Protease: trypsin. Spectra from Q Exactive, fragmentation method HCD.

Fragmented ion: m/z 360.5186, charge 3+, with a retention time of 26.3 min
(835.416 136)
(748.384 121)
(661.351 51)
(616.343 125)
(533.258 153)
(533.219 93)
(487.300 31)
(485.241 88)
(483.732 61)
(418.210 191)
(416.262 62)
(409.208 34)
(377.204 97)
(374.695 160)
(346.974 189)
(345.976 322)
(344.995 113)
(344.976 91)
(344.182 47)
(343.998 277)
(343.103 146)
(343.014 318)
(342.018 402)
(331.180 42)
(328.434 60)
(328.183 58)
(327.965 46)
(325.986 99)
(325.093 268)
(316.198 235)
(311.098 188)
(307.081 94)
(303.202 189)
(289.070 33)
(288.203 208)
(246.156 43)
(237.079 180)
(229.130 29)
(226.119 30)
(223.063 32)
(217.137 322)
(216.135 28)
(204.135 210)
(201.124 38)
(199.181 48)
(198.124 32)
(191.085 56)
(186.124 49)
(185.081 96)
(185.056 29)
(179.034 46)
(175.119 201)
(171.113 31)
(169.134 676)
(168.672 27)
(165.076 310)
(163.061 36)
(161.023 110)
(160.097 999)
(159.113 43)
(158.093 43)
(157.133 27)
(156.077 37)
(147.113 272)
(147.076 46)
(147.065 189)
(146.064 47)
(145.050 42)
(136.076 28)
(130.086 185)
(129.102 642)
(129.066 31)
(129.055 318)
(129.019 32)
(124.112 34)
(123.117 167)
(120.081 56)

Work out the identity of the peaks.
mz,ion
147.113,y1
204.135,y2
303.202,y3
533.258,y5
661.351,y6
331.180,y6++
748.384,y7
374.695,y7++
835.416,y8
418.210,y8++
483.732,y9++
129.102,y1-H2O
130.086,y1-NH3
186.124,y2-H2O
409.208,y8-H2O++
217.137,a2

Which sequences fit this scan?
#1 LMSSKDDVGK (confidence 99%)

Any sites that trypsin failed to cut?
The enzyme failed to cut after K5, giving a count of 1.